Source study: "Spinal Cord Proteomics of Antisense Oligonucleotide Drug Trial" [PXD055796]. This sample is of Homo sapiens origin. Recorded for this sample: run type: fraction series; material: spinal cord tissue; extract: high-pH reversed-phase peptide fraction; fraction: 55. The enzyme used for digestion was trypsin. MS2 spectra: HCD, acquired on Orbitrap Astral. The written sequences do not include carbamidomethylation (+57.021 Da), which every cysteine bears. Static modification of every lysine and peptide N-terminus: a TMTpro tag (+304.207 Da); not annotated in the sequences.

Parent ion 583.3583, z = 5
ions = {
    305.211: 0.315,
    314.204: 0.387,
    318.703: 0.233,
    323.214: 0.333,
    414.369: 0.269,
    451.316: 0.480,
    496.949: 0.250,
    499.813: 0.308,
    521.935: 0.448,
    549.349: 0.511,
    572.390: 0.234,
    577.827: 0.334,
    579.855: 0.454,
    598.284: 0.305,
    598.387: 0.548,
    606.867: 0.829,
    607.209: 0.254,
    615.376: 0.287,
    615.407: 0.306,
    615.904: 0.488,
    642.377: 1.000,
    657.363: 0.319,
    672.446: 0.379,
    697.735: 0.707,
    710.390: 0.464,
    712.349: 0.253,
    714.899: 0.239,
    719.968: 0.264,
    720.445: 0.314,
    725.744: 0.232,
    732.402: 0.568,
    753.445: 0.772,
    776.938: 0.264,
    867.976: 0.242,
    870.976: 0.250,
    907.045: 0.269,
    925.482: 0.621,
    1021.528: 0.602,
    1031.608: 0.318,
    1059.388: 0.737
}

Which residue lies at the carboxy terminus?
Residue: lysine (K).

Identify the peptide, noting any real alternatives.
GFKGVDAQGTLSKIFK, 0.99

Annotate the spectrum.
- intact tag, 305.21
- y1, 451.32
- b4 2+, 499.81
- b5 2+, 549.35
- y4 2+, 572.39
- y2, 598.39
- b6 2+, 606.87
- y5 2+, 615.90
- b7 2+, 642.38
- y6 2+, 672.45
- b10-NH3 2+, 776.94

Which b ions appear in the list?
b4, b5, b6 and b7.

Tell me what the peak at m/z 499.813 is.
m/z 499.813, ion b4 2+, the first 4 residues (GFKG), charge 2+.

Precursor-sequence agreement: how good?
Theoretical m/z = 583.3601, thus error = -3.1 ppm.

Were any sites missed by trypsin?
2 missed, following K3 and K13.